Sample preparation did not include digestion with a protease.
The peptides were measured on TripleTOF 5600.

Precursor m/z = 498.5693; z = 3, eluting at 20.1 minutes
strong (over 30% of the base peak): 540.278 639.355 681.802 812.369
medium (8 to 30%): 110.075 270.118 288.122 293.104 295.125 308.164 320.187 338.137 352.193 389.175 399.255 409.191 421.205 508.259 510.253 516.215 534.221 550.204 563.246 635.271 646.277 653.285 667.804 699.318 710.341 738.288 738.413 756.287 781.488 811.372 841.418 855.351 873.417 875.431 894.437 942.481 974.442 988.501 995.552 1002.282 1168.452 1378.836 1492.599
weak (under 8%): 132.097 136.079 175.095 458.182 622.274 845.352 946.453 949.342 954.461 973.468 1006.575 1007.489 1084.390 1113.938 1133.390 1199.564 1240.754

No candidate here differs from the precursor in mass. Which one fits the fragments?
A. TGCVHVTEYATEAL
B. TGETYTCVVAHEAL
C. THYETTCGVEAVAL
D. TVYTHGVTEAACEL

Selected: B, TGETYTCVVAHEAL.

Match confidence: almost certain, 99%
Peak annotations:
132.097 → y1
540.278 → y5
639.355 → y6
320.187 → y6++
738.413 → y7
841.418 → y8
421.205 → y8++
942.481 → y9
288.122 → b3
389.175 → b4
653.285 → b6
756.287 → b7
855.351 → b8
954.461 → b9
646.277 → b12++
681.802 → b13++
270.118 → b3-H2O
534.221 → b5-H2O
635.271 → b6-H2O
738.288 → b7-H2O
1007.489 → b10-H2O